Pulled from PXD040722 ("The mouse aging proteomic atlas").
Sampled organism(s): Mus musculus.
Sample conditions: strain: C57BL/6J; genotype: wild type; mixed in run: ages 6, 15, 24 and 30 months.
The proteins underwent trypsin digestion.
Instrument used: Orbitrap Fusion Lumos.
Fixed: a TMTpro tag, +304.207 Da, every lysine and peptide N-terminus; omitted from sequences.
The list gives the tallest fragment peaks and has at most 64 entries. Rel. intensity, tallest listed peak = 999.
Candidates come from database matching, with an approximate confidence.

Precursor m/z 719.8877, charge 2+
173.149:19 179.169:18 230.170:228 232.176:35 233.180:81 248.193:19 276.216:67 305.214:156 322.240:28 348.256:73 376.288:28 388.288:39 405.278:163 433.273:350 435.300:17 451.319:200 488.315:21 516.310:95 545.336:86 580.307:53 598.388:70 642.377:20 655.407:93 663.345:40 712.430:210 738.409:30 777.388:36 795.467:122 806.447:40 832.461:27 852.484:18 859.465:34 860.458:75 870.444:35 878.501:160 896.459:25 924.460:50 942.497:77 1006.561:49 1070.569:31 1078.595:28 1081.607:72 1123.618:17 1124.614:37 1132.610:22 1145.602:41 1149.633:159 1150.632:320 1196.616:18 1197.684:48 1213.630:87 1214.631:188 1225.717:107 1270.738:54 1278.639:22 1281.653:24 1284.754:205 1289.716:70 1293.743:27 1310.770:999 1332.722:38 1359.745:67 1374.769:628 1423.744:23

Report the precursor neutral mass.
Multiplying (m/z − 1.00728) by 2 gives a neutral mass of 1437.761 Da.

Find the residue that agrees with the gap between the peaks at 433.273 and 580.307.
The match is methionine (M) with oxidation: gap 147.034, residue mass 147.035.

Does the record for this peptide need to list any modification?
The answer is yes: oxidation on M2 and oxidation on M3.

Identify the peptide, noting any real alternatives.
QM[Oxidation]M[Oxidation]GGFK
Match probability: 0.99

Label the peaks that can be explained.
cleaved tag: 305.214
a1: 405.278
b1: 433.273
y1: 451.319
b2-CH4SO: 516.310
b2: 580.307
y2: 598.388
y3: 655.407
b3-CH4SO: 663.345
y4: 712.430
b5-CH4SO: 777.388
y5-CH4SO: 795.467
y5: 859.465
b6-CH4SO: 924.460
y6-CH4SO: 942.497

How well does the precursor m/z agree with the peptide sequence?
The computed m/z is 719.8875; the error is therefore +0.2 ppm.

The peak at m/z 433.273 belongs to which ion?
The ion b1 gives the peak at m/z 433.273; it corresponds to the first residue (Q), charge 1+.

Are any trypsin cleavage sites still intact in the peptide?
There are none.

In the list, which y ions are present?
y1, y2, y3, y4 and y5.